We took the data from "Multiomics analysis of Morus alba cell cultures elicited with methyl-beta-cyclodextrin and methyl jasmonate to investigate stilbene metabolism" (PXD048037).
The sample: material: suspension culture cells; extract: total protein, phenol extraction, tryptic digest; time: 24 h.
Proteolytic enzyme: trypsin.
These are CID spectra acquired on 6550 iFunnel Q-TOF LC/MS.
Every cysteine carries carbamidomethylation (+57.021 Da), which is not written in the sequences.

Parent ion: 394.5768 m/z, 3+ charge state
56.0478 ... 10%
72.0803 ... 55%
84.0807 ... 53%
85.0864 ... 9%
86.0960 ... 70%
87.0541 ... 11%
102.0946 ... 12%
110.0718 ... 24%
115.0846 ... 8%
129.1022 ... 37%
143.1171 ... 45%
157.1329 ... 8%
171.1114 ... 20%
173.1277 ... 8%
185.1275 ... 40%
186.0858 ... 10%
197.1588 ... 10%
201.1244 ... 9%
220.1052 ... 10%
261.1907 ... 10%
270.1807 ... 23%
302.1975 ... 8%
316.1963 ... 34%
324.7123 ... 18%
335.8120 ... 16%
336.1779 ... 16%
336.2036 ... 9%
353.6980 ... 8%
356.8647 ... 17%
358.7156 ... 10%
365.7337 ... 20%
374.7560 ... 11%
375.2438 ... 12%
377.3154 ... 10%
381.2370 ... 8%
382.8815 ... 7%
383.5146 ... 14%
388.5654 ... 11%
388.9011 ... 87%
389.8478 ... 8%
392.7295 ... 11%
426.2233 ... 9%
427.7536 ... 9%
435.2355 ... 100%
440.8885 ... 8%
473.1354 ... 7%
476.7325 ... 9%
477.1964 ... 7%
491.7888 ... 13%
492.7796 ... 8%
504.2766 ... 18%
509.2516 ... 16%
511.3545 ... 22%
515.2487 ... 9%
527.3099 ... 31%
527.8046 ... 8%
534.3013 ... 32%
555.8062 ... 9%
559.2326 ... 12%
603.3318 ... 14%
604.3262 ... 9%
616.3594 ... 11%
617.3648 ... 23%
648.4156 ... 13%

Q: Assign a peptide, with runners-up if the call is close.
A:
1) KAVVIHVPYR: 0.99

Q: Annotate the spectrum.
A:
ion	m/z
y3	435.2355
prec-NH3 3+	388.9011
imm(L/I)	86.0960
imm(V)	72.0803
imm(K-NH3)	84.0807
int AV-CO	143.1171
b6-NH3 2+	316.1963
y4	534.3013
y9 2+	527.3099
imm(H)	110.0718
int AVV	270.1807
b5	511.3545
b7-NH3 2+	365.7337
int AV	171.1114
b6 2+	324.7123
y8 2+	491.7888
b6	648.4156
y6 2+	392.7295
prec-H2O 3+	388.5654

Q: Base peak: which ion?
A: m/z 435.2355 corresponds to y3, i.e. the last 3 residues (PYR), charge 1+.